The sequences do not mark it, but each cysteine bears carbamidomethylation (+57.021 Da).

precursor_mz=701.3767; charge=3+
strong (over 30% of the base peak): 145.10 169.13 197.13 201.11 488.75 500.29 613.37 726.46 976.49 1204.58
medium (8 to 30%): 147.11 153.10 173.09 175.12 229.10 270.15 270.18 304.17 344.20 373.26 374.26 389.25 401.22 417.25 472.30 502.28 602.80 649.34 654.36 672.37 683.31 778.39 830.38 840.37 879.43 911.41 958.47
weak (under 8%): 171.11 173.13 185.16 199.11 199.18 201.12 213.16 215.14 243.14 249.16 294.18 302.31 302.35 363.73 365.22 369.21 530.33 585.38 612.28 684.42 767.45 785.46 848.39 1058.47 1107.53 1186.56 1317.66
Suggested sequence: TAPVFGVIIPMPTEFHAFK, 0.99
Chemical formula: C102H152N22O24S | Monoisotopic mass: 2101.1071 Da | Bonds covered: 15 of 18 | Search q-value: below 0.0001 | Neutral mass: 2101.108 Da
What each peak is:
  145.10 a2
  147.11 y1
  169.13 int. PV-CO
  171.11 int. PT-CO
  173.09 b2
  185.16 int. VI-CO
  197.13 int. PV
  199.11 int. PT
  201.11 int. PM-CO
  213.16 int. VI
  229.10 int. PM
  270.15 b3
  270.18 int. GVI
  294.18 y2
  304.17 int. VFG
  344.20 int. PVF
  365.22 y3
  369.21 b4
  401.22 int. PVFG
  417.25 int. FGVI
  488.75 y8++
  500.29 int. PVFGV
  502.28 y4
  602.80 y10++
  612.28 int. PTEFH
  613.37 int. PVFGVI
  649.34 y5
  654.36 b7-H2O
  672.37 b7
  683.31 int. PTEFHA
  767.45 b8-H2O
  778.39 y6
  785.46 b8
  879.43 y7
  958.47 y8-H2O
  976.49 y8
  1107.53 y9
  1186.56 y10-H2O
  1204.58 y10
  1317.66 y11

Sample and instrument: The sample was taken from Giardia duodenalis assemblage B. Sample conditions: strain: WBC6; material: trophozoites; genotype: wild type (untransfected); medium: modified TYI-S-33. Cleaved with trypsin. Instrument and fragmentation method: Q Exactive HF, HCD.